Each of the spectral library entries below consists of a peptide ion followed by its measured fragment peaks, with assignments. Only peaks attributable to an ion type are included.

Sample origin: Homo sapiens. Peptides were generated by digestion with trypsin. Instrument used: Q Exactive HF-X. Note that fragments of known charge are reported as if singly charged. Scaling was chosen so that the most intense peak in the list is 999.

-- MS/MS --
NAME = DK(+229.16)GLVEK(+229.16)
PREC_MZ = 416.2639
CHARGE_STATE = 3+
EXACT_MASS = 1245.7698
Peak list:
mass 102.055; ab 56; assignment imm(E)
mass 230.171; ab 999; assignment tag ion
mass 376.277; ab 648; assignment y1
mass 473.293; ab 38; assignment b2
mass 487.309; ab 40; assignment y2-H2O
mass 505.320; ab 451; assignment y2
mass 530.316; ab 459; assignment b3
mass 604.389; ab 157; assignment y3
mass 615.406; ab 58; assignment a4
mass 643.400; ab 57; assignment b4
How sure: 98%

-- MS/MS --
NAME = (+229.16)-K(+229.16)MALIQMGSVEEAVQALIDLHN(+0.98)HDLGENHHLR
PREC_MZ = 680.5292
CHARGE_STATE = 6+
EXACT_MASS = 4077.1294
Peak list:
mass 101.071; ab 159; assignment imm(Q)
mass 102.055; ab 185; assignment imm(E)
mass 104.053; ab 109; assignment imm(M)
mass 110.072; ab 593; assignment imm(H)
mass 175.120; ab 172; assignment y1
mass 201.088; ab 69; assignment int EA
mass 201.124; ab 101; assignment int VE-CO
mass 228.135; ab 106; assignment int VQ
mass 229.119; ab 123; assignment int VE
mass 230.171; ab 437; assignment tag ion
mass 241.083; ab 80; assignment int EE-H2O
mass 251.151; ab 77; assignment int LH
mass 253.094; ab 94; assignment int HN(+0.98)
mass 259.095; ab 118; assignment int EE
mass 288.204; ab 86; assignment y2
mass 299.172; ab 77; assignment int AVQ
mass 425.263; ab 73; assignment y3
mass 789.508; ab 228; assignment b3
mass 862.431; ab 137; assignment y7
mass 874.597; ab 117; assignment a4
mass 902.593; ab 606; assignment b4
mass 975.515; ab 161; assignment y8
mass 987.683; ab 74; assignment a5
mass 1015.677; ab 544; assignment b5
mass 1090.542; ab 89; assignment y9
mass 1115.743; ab 115; assignment a6
mass 1143.736; ab 999; assignment b6
mass 1227.600; ab 241; assignment y10
mass 1274.778; ab 164; assignment b7
mass 1331.799; ab 329; assignment b8
mass 1342.630; ab 177; assignment y11
mass 1390.835; ab 97; assignment a9
mass 1400.819; ab 432; assignment b9-H2O
mass 1418.830; ab 380; assignment b9
mass 1479.687; ab 90; assignment y12
mass 1646.944; ab 116; assignment b11
mass 1707.801; ab 97; assignment y14
mass 2116.044; ab 70; assignment y18-NH3
How sure: 99%